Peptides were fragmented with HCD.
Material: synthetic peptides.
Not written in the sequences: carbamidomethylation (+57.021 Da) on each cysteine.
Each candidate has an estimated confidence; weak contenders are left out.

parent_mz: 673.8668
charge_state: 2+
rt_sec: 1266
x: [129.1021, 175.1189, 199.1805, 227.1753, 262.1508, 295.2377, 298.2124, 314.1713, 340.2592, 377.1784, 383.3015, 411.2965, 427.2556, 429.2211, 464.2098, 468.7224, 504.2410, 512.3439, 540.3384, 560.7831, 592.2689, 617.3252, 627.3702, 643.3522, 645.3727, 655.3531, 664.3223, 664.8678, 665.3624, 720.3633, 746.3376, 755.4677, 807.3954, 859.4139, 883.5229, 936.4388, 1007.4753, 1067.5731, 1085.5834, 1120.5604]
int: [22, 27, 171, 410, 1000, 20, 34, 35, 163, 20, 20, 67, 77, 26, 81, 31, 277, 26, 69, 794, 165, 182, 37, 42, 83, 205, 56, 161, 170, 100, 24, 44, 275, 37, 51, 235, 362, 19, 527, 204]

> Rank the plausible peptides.
LLIAESKQSDSR (99%)

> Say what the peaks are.
y1 (175.12); y2 (262.15); y3 (377.18); y4 (464.21); y5 (592.27); y6 (720.36); y7 (807.40); y8 (936.44); y8^2 (468.72); y9 (1007.48); y9^2 (504.24); y10 (1120.56); y10^2 (560.78); y11^2 (617.33); b2 (227.18); b3 (340.26); b4 (411.30); b5 (540.34); b6 (627.37); b7 (755.47); b8 (883.52); b10 (1085.58); b10-H2O (1067.57); a2 (199.18); a4 (383.30); a5 (512.34); p-H2O^2 (664.87); internal LIA (298.21); internal IAE (314.17); internal LIAE (427.26)

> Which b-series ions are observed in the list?
b2, b3, b4, b5, b6, b7, b8 and b10.

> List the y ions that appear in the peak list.
y1, y2, y3, y4, y5, y6, y7, y8, y9, y10 and y11.